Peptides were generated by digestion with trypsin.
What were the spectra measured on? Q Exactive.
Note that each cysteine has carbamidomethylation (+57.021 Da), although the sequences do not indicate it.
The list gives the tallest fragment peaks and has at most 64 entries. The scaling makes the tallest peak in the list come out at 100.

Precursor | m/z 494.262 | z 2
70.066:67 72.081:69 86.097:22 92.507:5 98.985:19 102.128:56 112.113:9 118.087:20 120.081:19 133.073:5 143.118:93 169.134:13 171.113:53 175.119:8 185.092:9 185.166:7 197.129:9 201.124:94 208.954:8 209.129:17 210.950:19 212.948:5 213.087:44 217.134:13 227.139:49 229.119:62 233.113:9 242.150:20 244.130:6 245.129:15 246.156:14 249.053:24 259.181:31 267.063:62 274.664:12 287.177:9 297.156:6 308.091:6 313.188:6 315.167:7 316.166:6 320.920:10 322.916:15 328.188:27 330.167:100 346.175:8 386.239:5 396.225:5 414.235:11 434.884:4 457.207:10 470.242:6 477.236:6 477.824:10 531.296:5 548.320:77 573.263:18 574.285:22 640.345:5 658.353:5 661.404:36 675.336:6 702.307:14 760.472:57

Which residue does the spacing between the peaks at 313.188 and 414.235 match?
The two peaks differ by 101.047; this matches threonine (T), residue mass 101.048.

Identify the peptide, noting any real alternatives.
- AVAATPFPDV | 0.99

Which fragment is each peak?
| m/z | ion |
|---|---|
| 70.066 | imm. P |
| 72.081 | imm. V |
| 118.087 | y1 |
| 120.081 | imm. F |
| 143.118 | a2 |
| 171.113 | b2 |
| 233.113 | y2 |
| 242.150 | b3 |
| 244.130 | int AAT |
| 313.188 | b4 |
| 330.167 | y3 |
| 346.175 | int TPF |
| 386.239 | a5 |
| 396.225 | b5-18 |
| 414.235 | b5 |
| 457.207 | int PFPD |
| 477.236 | y4 |
| 574.285 | y5 |
| 640.345 | b7-18 |
| 658.353 | b7 |
| 675.336 | y6 |

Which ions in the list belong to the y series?
y1, y2, y3, y4, y5 and y6.

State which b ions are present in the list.
b2, b3, b4, b5 and b7.